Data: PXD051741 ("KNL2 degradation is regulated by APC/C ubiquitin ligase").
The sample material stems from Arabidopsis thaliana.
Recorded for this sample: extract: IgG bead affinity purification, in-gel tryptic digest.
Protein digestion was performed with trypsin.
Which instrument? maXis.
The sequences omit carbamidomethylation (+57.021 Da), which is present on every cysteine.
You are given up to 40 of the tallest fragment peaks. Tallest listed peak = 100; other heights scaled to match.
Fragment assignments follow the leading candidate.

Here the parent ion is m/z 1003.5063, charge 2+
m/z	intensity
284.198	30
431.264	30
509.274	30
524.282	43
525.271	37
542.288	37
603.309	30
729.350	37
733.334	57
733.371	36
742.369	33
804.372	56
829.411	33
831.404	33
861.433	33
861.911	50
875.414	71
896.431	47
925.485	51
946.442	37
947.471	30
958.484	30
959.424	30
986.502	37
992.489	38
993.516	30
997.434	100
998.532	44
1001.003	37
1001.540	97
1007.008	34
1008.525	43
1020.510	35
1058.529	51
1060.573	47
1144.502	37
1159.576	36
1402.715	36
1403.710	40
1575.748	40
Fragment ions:
875.414: y9
733.334: y7
804.372: y8
861.911: y18++
1060.573: b11
1403.710: y15
1575.748: y17
729.350: b8-H2O
946.442: y10
431.264: b4
947.471: b10
603.309: b6
284.198: b3
Top candidate: VLAFN[Deamidated]GSGSLLAAAGDDEGIK
Assignment confidence: 0.85
Not ruled out: something else [0.15]
Modified residues: deamidation on N5 | Formula: C87H140N22O32 | Precursor error: -1.2 ppm | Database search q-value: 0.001 | Order not fixed by the main ion series: V1-A3, N5-G6, S7-L10, G15-K21